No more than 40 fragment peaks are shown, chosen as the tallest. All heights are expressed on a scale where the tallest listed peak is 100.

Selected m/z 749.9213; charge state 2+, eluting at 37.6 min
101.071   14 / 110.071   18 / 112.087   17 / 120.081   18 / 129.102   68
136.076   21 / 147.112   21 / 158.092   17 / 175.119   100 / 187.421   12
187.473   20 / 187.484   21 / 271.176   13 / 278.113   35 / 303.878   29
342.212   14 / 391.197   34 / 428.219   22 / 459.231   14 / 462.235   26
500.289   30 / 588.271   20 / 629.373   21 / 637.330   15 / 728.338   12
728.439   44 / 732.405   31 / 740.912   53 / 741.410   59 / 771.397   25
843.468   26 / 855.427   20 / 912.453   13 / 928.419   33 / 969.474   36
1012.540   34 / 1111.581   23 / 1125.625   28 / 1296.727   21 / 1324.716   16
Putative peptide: LSGLERDVAAIQAR
Probability correct: 99%
Elemental formula: C63H111N21O21; Precursor mass error: +1.1 ppm; Matched intensity: 48%; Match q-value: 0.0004; Source protein: Spectrin beta chain, erythrocytic (SPTB, P11277); Position in protein: 997-1010; Observed mass: 1497.828 Da; Residues whose order the peaks leave open: L1-E5, Q12-A13
Annotated peaks: 175.119 -> y1; 741.410 -> p-NH3++; 740.912 -> p-H2O++; 728.439 -> y7; 1012.540 -> b10; 500.289 -> y9++; 1125.625 -> b11; 843.468 -> y8; 771.397 -> b7; 1111.581 -> y10-NH3; 629.373 -> y6; 1296.727 -> a13; 158.092 -> y1-NH3; 112.087 -> immonium R-NH3; 1324.716 -> b13; 101.071 -> immonium Q

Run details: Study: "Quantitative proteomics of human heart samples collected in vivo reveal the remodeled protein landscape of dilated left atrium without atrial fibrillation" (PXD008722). organism=Homo sapiens. Experimental condition: material: right atrium biopsy; clinical group: mitral valve regurgitation; fraction: 1. The peptides result from digestion with trypsin. Measured on Q Exactive (HCD).